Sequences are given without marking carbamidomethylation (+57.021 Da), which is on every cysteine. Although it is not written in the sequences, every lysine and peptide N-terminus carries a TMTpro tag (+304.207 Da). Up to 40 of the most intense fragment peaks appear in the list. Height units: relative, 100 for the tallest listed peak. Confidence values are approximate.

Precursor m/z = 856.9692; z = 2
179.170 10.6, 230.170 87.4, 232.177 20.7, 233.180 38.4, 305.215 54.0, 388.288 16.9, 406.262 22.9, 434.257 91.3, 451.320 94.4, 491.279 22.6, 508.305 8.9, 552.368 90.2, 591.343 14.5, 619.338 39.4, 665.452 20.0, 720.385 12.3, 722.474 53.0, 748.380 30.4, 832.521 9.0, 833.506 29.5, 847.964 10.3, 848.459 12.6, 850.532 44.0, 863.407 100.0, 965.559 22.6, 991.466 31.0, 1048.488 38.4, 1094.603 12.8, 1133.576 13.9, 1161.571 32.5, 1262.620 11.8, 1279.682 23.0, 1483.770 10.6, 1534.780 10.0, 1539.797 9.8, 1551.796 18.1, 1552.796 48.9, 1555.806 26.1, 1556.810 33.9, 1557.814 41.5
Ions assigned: 305.215 cleaved tag; 406.262 a1; 434.257 b1; 451.320 y1; 491.279 b2; 552.368 y2; 591.343 a3; 619.338 b3; 665.452 y3; 720.385 a4; 722.474 y4; 748.380 b4; 832.521 y5-H2O; 833.506 y5-NH3; 847.964 parent-H2O^2; 848.459 parent-NH3^2; 850.532 y5; 863.407 b5; 965.559 y6; 991.466 b6; 1048.488 b7; 1094.603 y7; 1133.576 a8; 1161.571 b8; 1262.620 b9; 1279.682 y9
Suggested sequence: EGQEDQGLTK
Confidence: very strong, 99%
PTMs: only the fixed ones | Formula: C60[13C]14H123N15[15N]4O26 | Calculated monoisotopic mass: 1711.9238 Da | Error: +0.0 ppm | Explained intensity: 71%

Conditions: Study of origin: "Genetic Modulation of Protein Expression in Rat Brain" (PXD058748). The sample comes from Rattus norvegicus. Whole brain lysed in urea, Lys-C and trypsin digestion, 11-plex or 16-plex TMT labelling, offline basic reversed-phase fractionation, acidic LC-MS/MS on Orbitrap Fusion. Conditions of this sample: material: whole brain. Proteolysis was carried out with trypsin. Run on Orbitrap Fusion, fragmented with HCD.